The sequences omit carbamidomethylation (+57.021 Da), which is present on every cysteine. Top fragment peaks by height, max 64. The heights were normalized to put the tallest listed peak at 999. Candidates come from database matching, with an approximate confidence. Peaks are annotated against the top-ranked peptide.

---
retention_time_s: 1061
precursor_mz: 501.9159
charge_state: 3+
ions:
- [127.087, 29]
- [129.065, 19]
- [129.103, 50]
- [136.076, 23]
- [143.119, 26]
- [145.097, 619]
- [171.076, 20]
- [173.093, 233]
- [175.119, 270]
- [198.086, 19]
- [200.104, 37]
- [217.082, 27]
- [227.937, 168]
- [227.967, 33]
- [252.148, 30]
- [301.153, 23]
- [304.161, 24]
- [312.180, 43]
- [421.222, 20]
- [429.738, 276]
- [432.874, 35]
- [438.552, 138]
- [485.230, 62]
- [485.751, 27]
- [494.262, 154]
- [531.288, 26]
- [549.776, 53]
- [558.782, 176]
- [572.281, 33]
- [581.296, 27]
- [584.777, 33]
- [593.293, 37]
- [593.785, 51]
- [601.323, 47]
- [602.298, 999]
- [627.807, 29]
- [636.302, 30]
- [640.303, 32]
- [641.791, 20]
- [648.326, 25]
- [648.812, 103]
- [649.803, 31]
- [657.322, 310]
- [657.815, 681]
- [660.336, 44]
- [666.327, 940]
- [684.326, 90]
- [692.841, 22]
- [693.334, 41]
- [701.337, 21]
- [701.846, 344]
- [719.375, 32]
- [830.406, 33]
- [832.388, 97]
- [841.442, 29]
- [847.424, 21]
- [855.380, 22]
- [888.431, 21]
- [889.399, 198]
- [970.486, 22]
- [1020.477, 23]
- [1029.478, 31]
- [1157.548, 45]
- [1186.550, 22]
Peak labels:
y1 +R	175.12
y2 +H	312.18
y4 +VW(+3.99)	601.32
y6++ +TR	429.74
y7++ +E	494.26
y8++ +E	558.78
y9++ +S	602.30
y10++ +Q	666.33
y11++ +A	701.85
b2 +TA	173.09
b3 +Q	301.15
y3-NH3	485.23
y6-NH3	841.44
y6-NH3++	421.22
y7-NH3	970.49
y7-NH3++	485.75
y8-H2O++	549.78
y9-H2O++	593.29
y9-NH3++	593.79
y10-H2O++	657.32
y10-NH3++	657.82
y11-H2O++	692.84
y11-NH3++	693.33
a2	145.10
internal AQ	200.10
internal SE	217.08
Peptide matches:
* TAQSEETRVW(+3.99)HR (good)
Modified residues: oxidation to kynurenine on W10
Calculated monoisotopic mass: 1502.7226 Da
Intensity explained: 77%
Cleavages seen: 9 of 11
Residues the ladder does not order: T7-R8, V9-W10

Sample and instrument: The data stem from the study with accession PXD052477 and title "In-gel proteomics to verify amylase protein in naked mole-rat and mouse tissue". Species listed for the study: Mus musculus and Heterocephalus glaber. Sample details: extract: in-gel tryptic digest. The proteins underwent trypsin digestion. Tandem mass spectra were obtained on Orbitrap Exploris 480 by means of HCD fragmentation.